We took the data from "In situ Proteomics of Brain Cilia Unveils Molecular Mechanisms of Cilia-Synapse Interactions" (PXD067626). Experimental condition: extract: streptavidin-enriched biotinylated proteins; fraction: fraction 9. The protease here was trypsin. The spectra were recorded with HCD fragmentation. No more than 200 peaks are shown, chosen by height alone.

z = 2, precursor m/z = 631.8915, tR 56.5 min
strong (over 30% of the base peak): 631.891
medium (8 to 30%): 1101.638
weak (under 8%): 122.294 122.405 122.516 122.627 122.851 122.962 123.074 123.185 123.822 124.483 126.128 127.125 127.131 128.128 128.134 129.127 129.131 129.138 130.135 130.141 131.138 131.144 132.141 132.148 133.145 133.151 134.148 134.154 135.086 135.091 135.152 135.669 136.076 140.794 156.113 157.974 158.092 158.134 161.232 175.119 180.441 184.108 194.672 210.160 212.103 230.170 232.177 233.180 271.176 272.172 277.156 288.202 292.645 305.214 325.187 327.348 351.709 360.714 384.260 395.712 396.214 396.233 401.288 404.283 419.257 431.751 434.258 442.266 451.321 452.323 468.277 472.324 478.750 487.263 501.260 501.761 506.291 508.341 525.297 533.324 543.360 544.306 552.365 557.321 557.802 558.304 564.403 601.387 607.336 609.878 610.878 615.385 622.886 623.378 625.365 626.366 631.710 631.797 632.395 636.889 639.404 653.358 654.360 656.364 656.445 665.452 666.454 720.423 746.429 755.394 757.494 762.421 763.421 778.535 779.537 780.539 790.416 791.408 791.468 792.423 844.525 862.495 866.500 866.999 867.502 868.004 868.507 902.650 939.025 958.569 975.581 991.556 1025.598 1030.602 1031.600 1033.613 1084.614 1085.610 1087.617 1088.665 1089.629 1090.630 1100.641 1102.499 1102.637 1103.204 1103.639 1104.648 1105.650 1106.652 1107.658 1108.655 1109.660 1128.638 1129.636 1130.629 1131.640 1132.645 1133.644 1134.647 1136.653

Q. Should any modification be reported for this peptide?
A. Yes (a TMTpro tag on the N-terminus).

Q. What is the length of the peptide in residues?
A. Residue count: 9.

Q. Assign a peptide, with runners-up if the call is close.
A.
#1 [+304.2071]-NSTLAAIIR (prob. 0.99)

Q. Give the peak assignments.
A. 126.128: tag reporter | 127.125: tag reporter | 127.131: tag reporter | 128.128: tag reporter | 128.134: tag reporter | 129.127: tag reporter | 129.131: tag reporter | 129.138: tag reporter | 130.135: tag reporter | 130.141: tag reporter | 131.138: tag reporter | 131.144: tag reporter | 132.141: tag reporter | 132.148: tag reporter | 133.145: tag reporter | 133.151: tag reporter | 134.148: tag reporter | 134.154: tag reporter | 135.152: tag reporter | 158.092: y1-NH3 | 175.119: y1 | 271.176: y2-NH3 | 288.202: y2 | 305.214: whole tag | 384.260: y3-NH3 | 401.288: y3 | 419.257: b1 | 472.324: y4 | 506.291: b2 | 543.360: y5 | 607.336: b3 | 622.886: precursor-H2O^2 | 623.378: precursor-NH3^2 | 631.891: precursor^2 | 632.395: precursor^2 13C | 656.445: y6 | 720.423: b4 | 757.494: y7 | 844.525: y8 | 862.495: b6 | 975.581: b7 | 1088.665: b8

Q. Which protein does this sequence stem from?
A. Actin-binding protein WASF3 (Wasf3, Q8VHI6), residues 31 to 39.